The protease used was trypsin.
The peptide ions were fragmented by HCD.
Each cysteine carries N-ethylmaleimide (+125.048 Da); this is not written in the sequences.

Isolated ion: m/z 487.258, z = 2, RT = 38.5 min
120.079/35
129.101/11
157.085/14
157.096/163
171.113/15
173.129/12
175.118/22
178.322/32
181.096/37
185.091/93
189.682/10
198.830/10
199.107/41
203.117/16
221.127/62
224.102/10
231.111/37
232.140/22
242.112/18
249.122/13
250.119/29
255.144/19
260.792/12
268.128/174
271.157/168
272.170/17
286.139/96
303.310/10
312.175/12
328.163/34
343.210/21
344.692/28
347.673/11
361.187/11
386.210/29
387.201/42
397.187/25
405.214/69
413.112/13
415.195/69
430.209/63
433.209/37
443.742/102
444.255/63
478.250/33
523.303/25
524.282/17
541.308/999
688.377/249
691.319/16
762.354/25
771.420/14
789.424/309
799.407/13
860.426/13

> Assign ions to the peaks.
175.12: y1 +R
272.17: y2 +P
343.21: y3 +A
444.26: y4 +T
541.31: y5 +P
271.16: y5++
688.38: y6 +F
344.69: y6++
789.42: y7 +T
443.74: y8++ +P
185.09: b2 +SP
286.14: b3 +T
433.21: b4 +F
799.41: b8
255.14: y2-NH3
523.30: y5-H2O
524.28: y5-NH3
771.42: y7-H2O
386.21: y7-H2O++
268.13: b3-H2O
415.20: b4-H2O
157.10: a2
405.21: a4
478.25: precursor-H2O++
171.11: int. PT-CO
181.10: int. PT-H2O
199.11: int. PT
221.13: int. TF-CO
231.11: int. TF-H2O
249.12: int. TF
120.08: immonium F

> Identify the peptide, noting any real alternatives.
SPTFPTAPR, 99%